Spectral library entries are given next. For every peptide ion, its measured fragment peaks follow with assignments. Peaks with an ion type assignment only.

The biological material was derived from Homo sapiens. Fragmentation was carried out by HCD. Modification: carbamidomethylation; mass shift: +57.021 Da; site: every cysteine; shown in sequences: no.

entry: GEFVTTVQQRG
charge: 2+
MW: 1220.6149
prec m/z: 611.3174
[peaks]
- 120.081 51 = immonium F
- 159.077 5 = a2
- 187.072 16 = b2
- 219.150 19 = int FV-28
- 247.146 5 = int FV
- 277.118 6 = int EF
- 306.149 3 = a3
- 334.141 40 = b3
- 360.200 5 = y3
- 488.261 14 = y4
- 587.329 13 = y5
- 602.315 6 = precursor-18(2+)
- 688.375 27 = y6
- 771.412 3 = y7-18
- 789.421 100 = y7
- 888.492 23 = y8
END
ID confidence: 0.99

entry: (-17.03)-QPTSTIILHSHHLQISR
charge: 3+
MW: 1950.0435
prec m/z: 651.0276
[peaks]
- 110.072 25 = immonium H
- 175.121 12 = y1
- 181.098 22 = a2
- 187.146 13 = int TI-28
- 201.124 27 = int IS
- 209.093 21 = b2
- 215.141 15 = int TI
- 225.101 11 = int HS
- 251.153 14 = int LH
- 262.153 11 = y2
- 282.147 11 = a3
- 310.142 40 = b3
- 364.235 7 = int ILH
- 375.238 11 = y3
- 377.225 21 = y6(2+)
- 379.166 12 = b4-18
- 445.758 12 = y7(2+)
- 480.212 39 = b5-18
- 489.269 26 = y8(2+)
- 503.298 27 = y4
- 547.985 9 = y14(3+)
- 548.794 27 = y9-18(2+)
- 557.801 73 = y9(2+)
- 593.298 28 = b6-18
- 614.343 76 = y10(2+)
- 616.384 39 = y5
- 645.025 10 = precursor-18(3+)
- 661.886 12 = y11-18(2+)
- 670.885 100 = y11(2+)
- 727.428 82 = y12(2+)
- 753.442 45 = y6
- 777.954 53 = y13(2+)
- 821.467 35 = y14(2+)
- 871.992 25 = y15(2+)
- 890.501 34 = y7
- 920.519 16 = y16(2+)
- 977.535 52 = y8
- 1114.590 26 = y9
- 1227.681 10 = y10
END
ID confidence: 0.99

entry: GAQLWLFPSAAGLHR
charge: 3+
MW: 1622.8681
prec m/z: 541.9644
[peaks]
- 120.081 25 = immonium F
- 129.066 22 = b2
- 157.097 6 = int PS-28
- 159.092 19 = immonium W
- 175.119 18 = y1
- 185.092 9 = int PS
- 200.103 5 = int AQ
- 214.155 5 = int QL-28
- 233.165 20 = int LF-28
- 238.119 6 = int PSA-18
- 242.150 6 = int QL
- 256.129 4 = int PSA
- 257.124 32 = b3
- 261.158 6 = int LF
- 272.176 40 = int LW-28
- 300.171 51 = int LW
- 312.178 7 = y2
- 356.199 5 = y7(2+)
- 370.209 6 = b4
- 404.724 38 = y8(2+)
- 413.256 4 = int LWL
- 428.228 4 = int QLW
- 478.259 7 = y9(2+)
- 482.283 19 = y4
- 553.320 17 = y5
- 556.290 5 = b5
- 624.358 25 = y6
- 711.390 40 = y7
- 790.436 5 = y8-18
- 791.422 6 = y8-17
- 808.442 100 = y8
- 955.509 32 = y9
- 1068.593 10 = y10
END
ID confidence: 0.99

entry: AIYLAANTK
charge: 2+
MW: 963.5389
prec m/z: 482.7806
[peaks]
- 129.103 2 = y1-18
- 136.077 34 = immonium Y
- 147.114 2 = y1
- 157.135 82 = a2
- 185.130 38 = b2
- 248.162 3 = y2
- 249.161 20 = int IY-28
- 277.156 15 = int IY
- 345.181 2 = y3-17
- 348.194 25 = b3
- 358.174 1 = int AANT
- 362.206 6 = y3
- 390.718 14 = y7(2+)
- 419.231 3 = int YLAA
- 433.242 14 = y4
- 461.280 3 = b4
- 473.774 2 = precursor-18(2+)
- 486.270 1 = y5-18
- 504.281 64 = y5
- 532.314 1 = b5
- 617.366 38 = y6
- 762.419 2 = y7-18
- 780.430 100 = y7
END
ID confidence: 0.99